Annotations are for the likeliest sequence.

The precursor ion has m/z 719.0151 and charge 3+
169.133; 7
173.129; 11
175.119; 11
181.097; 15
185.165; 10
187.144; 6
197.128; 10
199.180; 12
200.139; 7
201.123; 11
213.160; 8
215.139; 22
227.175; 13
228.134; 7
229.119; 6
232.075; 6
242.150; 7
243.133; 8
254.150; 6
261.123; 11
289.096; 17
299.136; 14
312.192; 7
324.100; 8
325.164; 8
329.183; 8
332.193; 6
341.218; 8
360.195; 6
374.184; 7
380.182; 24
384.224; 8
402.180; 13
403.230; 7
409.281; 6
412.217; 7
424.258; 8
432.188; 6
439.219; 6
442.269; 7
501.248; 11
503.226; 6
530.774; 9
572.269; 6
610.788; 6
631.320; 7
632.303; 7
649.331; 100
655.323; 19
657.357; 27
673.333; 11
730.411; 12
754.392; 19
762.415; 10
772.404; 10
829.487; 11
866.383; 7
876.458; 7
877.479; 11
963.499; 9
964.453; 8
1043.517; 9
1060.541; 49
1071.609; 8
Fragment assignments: 332.19 (y3), 649.33 (y6), 762.42 (y7), 876.46 (y8), 1060.54 (y10), 530.77 (y10^2), 610.79 (y11^2), 232.08 (b2), 289.10 (b3), 402.18 (b4), 501.25 (b5), 673.33 (b7), 772.40 (b8), 200.14 (y2-18), 201.12 (y2-17), 632.30 (y6-17), 1043.52 (y10-17), 655.32 (b7-18), 754.39 (b8-18), 374.18 (a4), 185.17 (internal-LV-28), 213.16 (internal-LV), 228.13 (internal-NI), 242.15 (internal-AGL), 299.14 (internal-PSN), 324.10 (internal-YC[Carbamidomethyl]), 341.22 (internal-AGLV), 412.22 (internal-PSNI), 432.19 (internal-PGYN), 503.23 (internal-PGYNA)
Possible sequences:
1. C[Carbamidomethyl]AGLVATVYC[Carbamidomethyl]PSNIPGYNAK - confident
Formula: C94H147N25O29S2 | Monoisotopic mass: 2154.0238 Da | Error: -0.2 ppm | Matched intensity: 55% | Bonds covered: 12 of 19 | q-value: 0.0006 | Protein match: Elongation factor 1-gamma (GL50803_0012102, A8BFR0) | Protein positions: 91-110 | Taxon: Giardia intestinalis | Neutral mass: 2154.023 Da | Order taken from the database: C1-A2, A6-T7, P11-S12, P15-Y17, N18-K20

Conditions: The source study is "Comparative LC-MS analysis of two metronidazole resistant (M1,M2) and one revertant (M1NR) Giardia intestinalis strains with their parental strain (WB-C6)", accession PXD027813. The specimen is from Giardia lamblia ATCC 50803. The proteins underwent trypsin digestion. For these measurements the instrument was Q Exactive Plus and fragmentation was done by HCD.